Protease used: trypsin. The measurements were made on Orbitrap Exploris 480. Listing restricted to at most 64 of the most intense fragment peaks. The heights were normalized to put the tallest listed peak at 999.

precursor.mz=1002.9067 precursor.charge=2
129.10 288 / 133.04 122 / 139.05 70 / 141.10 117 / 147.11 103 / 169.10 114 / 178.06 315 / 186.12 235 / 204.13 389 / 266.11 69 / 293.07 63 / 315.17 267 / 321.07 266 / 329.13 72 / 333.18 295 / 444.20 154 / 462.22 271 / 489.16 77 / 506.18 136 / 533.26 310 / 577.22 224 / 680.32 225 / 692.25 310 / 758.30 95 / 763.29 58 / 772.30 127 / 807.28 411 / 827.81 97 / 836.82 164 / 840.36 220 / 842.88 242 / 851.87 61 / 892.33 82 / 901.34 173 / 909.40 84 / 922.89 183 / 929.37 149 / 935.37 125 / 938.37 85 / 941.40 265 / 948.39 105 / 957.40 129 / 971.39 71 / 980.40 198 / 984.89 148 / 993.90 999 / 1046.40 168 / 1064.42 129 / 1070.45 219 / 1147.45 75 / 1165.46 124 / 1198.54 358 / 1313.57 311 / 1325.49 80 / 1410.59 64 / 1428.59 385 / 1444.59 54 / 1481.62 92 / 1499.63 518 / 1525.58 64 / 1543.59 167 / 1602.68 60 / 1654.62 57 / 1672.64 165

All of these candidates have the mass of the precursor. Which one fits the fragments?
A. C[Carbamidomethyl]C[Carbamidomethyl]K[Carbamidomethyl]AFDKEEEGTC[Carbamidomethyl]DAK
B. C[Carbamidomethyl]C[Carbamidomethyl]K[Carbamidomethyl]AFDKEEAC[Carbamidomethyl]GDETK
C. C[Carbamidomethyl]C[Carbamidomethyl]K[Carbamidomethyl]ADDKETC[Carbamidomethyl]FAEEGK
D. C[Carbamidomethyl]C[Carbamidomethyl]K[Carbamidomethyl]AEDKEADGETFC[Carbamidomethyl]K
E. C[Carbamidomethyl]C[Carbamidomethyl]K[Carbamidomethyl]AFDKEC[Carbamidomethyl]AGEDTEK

Pick C, C[Carbamidomethyl]C[Carbamidomethyl]K[Carbamidomethyl]ADDKETC[Carbamidomethyl]FAEEGK. Matched ions (b and y): 11 for A, 8 for B, 28 for C, 8 for D and 8 for E.

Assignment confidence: 0.90
Labelled peaks:
y1-18: 129.10
a1: 133.04
y1: 147.11
y2-18: 186.12
a2: 293.07
y3-18: 315.17
b2: 321.07
y3: 333.18
y4: 462.22
b3-17: 489.16
b3: 506.18
y5: 533.26
b4: 577.22
y6: 680.32
b5: 692.25
b12^2: 772.30
b6: 807.28
b13-18^2: 827.81
b13^2: 836.82
y7: 840.36
y14^2: 842.88
b14-18^2: 892.33
b14^2: 901.34
y15^2: 922.89
b7: 935.37
y8: 941.40
p-18^2: 993.90
b8-18: 1046.40
b8: 1064.42
y9: 1070.45
b9-18: 1147.45
b9: 1165.46
y10: 1198.54
y11: 1313.57
b10: 1325.49
y12-18: 1410.59
y12: 1428.59
y13-18: 1481.62
y13: 1499.63
b12-18: 1525.58
b12: 1543.59
b13-18: 1654.62
b13: 1672.64